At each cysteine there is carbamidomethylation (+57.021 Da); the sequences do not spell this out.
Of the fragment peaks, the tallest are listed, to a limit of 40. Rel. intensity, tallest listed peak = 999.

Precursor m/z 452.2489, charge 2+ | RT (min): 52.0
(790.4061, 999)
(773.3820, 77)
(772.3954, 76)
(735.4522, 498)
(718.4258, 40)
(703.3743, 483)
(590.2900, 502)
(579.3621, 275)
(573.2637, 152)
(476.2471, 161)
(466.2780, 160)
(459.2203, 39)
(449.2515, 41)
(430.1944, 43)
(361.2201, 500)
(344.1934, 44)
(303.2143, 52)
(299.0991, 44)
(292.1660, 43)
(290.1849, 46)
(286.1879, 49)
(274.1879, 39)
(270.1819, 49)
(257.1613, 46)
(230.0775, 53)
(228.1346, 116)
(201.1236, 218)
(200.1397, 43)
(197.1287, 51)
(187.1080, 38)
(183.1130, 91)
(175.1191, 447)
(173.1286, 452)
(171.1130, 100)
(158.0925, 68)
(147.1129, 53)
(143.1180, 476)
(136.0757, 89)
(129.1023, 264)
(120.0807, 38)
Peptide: ISLNDSVR
Match confidence: 99%
Chemical formula: C37H66N12O14
Calculated monoisotopic mass: 902.4821 Da
Bonds covered: 7 of 7
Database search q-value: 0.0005
Protein match: Serine-type D-Ala-D-Ala carboxypeptidase (dac, D5RE18)
Position in protein: 213-220
Species: Fusobacterium nucleatum
Neutral mass: 902.483 Da
Fragment assignments:
| m/z | ion |
|---|---|
| 158.0925 | y1-NH3 |
| 173.1286 | a2 |
| 175.1191 | y1 |
| 183.1130 | b2-H2O |
| 187.1080 | internal SV |
| 200.1397 | internal LN-CO |
| 201.1236 | b2 |
| 228.1346 | internal LN |
| 230.0775 | internal ND |
| 257.1613 | y2-NH3 |
| 274.1879 | y2 |
| 344.1934 | y3-NH3 |
| 361.2201 | y3 |
| 430.1944 | internal SLND |
| 459.2203 | y4-NH3 |
| 476.2471 | y4 |
| 573.2637 | y5-NH3 |
| 590.2900 | y5 |
| 703.3743 | y6 |
| 772.3954 | y7-H2O |
| 773.3820 | y7-NH3 |
| 790.4061 | y7 |

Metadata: Material from Fusobacterium nucleatum subsp. nucleatum ATCC 23726 was analysed. Conditions of this sample: strain: ATCC 23726; material: cells; genome: NZ_CP028109.1. Proteins were subjected to digestion with trypsin. Instrument: Orbitrap Fusion, HCD.